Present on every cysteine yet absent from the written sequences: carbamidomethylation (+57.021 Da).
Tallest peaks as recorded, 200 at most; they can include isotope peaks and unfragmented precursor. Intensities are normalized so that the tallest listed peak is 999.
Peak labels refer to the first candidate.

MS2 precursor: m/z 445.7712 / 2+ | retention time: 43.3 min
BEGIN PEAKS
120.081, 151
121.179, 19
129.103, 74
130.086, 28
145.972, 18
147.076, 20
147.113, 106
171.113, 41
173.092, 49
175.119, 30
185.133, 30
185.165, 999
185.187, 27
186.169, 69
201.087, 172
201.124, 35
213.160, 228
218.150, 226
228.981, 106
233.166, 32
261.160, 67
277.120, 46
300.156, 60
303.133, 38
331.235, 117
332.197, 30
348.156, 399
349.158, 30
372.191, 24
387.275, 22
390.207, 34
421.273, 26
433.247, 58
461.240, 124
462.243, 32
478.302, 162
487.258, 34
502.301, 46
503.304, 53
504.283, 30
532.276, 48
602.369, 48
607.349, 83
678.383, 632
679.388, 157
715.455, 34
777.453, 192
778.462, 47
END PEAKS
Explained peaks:
| m/z | ion |
|---|---|
| 120.081 | immonium F |
| 129.103 | y1-H2O+ |
| 130.086 | y1-NH3+ |
| 147.113 | y1+ |
| 171.113 | int(VA) |
| 173.092 | int(AE-CO) |
| 185.165 | a2+ |
| 186.169 | a2+ isotope |
| 201.087 | int(AE) |
| 201.124 | y2-NH3+ |
| 213.160 | b2+ |
| 218.150 | y2+ |
| 233.166 | int(FL-CO) |
| 261.160 | int(FL) |
| 277.120 | int(EF) |
| 300.156 | int(VAE) |
| 331.235 | y3+ |
| 332.197 | int(FLA) |
| 348.156 | int(AEF) |
| 349.158 | int(AEF) isotope |
| 461.240 | int(AEFL) |
| 462.243 | int(AEFL) isotope |
| 478.302 | y4+ |
| 607.349 | y5+ |
| 678.383 | y6+ |
| 679.388 | y6+ isotope |
| 777.453 | y7+ |
| 778.462 | y7+ isotope |
Candidate: LVAEFLAK
Conf.: almost certain
Modified residues: none; Theoretical neutral mass: 889.5273 Da; Error: +0.6 ppm; Backbone bonds with an ion: 7 of 7; Residues the ladder does not order: none

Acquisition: Experimental condition: organism: Metallosphaera javensis; material: whole cells; treatment: none (host monoculture). The sample was digested using trypsin. Acquisition: HCD on Orbitrap Exploris 480.